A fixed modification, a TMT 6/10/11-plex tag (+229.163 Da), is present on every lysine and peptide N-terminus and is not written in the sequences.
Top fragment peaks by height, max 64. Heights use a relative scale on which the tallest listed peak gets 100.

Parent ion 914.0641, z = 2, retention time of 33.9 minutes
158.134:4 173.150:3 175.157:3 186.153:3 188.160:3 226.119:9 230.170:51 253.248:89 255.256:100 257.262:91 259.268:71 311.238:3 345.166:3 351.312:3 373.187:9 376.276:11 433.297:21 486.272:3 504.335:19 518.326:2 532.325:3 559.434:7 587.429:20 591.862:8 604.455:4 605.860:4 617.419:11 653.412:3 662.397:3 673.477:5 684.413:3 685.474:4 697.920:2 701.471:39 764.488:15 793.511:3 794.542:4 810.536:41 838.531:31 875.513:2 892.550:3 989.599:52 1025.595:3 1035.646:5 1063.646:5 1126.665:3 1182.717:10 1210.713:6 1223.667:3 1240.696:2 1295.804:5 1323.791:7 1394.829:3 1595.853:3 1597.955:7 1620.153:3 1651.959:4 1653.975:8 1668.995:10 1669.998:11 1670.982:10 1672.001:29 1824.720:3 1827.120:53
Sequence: KNHPQFLAGK (prob. 0.99)
PTMs: only the fixed ones
Molecular formula: C76[13C]12H142N19[15N]3O19
Precursor mass error: +0.1 ppm
Matched intensity: 47%
Peak labels: intact tag at 230.170, int PQF at 373.187, y1+ at 376.276, y2+ at 433.297, int PQFL at 486.272, y3+ at 504.335, b5++ at 532.325, a1+ at 559.434, b1+ at 587.429, b6++ at 605.860, y4+ at 617.419, b7++ at 662.397, a2+ at 673.477, b8++ at 697.920, b2+ at 701.471, y5+ at 764.488, a3+ at 810.536, b3+ at 838.531, y6-NH3+ at 875.513, y6+ at 892.550, y7+ at 989.599, a5+ at 1035.646, b5+ at 1063.646, y8+ at 1126.665, a6+ at 1182.717, b6+ at 1210.713, y9-NH3+ at 1223.667, y9+ at 1240.696, a7+ at 1295.804, b7+ at 1323.791, b8+ at 1394.829, p+ at 1827.120

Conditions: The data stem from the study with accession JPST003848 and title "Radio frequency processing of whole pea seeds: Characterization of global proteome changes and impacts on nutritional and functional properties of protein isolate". Material from Lathyrus oleraceus subsp. oleraceus was analysed. The sample: material: seed protein isolate. Digest: trypsin. Instrument | Q Exactive.